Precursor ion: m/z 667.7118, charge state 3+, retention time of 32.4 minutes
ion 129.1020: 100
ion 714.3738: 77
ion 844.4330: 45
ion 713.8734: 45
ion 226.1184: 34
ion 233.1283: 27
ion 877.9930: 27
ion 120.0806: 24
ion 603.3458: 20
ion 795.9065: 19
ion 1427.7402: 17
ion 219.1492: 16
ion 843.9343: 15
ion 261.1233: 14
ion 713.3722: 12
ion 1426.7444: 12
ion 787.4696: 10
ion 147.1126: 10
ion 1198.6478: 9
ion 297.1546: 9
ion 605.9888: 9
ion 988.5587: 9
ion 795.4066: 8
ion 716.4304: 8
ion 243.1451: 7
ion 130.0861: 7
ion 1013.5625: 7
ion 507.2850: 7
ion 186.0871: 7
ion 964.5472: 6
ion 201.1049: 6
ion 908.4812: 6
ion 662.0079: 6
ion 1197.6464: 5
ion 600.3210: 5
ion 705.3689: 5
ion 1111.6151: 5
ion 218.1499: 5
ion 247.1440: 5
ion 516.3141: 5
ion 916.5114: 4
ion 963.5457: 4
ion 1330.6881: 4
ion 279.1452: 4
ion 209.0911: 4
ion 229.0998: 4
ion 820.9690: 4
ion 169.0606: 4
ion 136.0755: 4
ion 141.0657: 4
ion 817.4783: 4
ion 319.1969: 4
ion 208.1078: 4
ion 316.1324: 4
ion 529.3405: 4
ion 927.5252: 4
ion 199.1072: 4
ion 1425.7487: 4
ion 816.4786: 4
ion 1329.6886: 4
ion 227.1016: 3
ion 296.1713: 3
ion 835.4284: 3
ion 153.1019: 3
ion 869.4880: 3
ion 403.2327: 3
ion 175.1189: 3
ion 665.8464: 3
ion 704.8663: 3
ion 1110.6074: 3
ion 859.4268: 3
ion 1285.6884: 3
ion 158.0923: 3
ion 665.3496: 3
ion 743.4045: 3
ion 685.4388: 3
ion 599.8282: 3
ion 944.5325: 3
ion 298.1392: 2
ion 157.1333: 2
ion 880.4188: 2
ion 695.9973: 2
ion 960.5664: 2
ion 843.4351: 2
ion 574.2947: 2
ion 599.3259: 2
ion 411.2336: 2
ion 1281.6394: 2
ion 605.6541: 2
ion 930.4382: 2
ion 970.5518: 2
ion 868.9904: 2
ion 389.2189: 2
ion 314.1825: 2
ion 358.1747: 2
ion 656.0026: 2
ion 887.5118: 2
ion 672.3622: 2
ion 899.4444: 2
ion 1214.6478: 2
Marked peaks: F immonium at 120.0806, y1-NH3 at 158.0923, y1 at 175.1189, a2 at 219.1492, b2 at 247.1440, int. PEA at 298.1392, y3 at 403.2327, y9^2+ at 507.2850, y4 at 516.3141, y5 at 603.3458, y6 at 716.4304, b14^2+ at 743.4045, y7 at 787.4696, y15^2+ at 820.9690, y16-H2O^2+ at 868.9904, y16-H2O^2+ isotope at 869.4880, y16^2+ at 877.9930, b8 at 887.5118, y8 at 916.5114, y17^2+ at 927.5252, a9 at 960.5664, b9-H2O at 970.5518, b9 at 988.5587, y9 at 1013.5625, b11 at 1214.6478, b12 at 1285.6884
Rank 1: FVNGLRVTTPEAISIVER, probability 99%
Mods: none
Monoisotopic mass: 2000.1055 Da
Mass error: +4.0 ppm
Intensity explained: 21%
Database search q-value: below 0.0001
Protein match: Acetylglutamate kinase (argB, B2URE3)
Species: Akkermansia muciniphila
Probable co-eluting peptide: ANKPYPMSFFMRPITAK, 3+, precursor 667.01. Ions: y1 at 147.1126, b2 at 186.0871, y2 at 218.1499, b3 at 314.1825, y3 at 319.1969, b4 at 411.2336, b5 at 574.2947, y6 at 685.4388, y7 at 816.4786, y8 at 963.5457, y9 at 1110.6074, y10 at 1197.6464

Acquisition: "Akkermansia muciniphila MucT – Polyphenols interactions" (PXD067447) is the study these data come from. Organism(s): Akkermansia muciniphila ATCC BAA-835. The sample: strain: MucT (ATCC BAA-835); material: cells; medium: basal medium; treatment: vehicle control; time: 21 h. The proteins underwent trypsin digestion. Instrument = Orbitrap Exploris 480; fragmentation = HCD.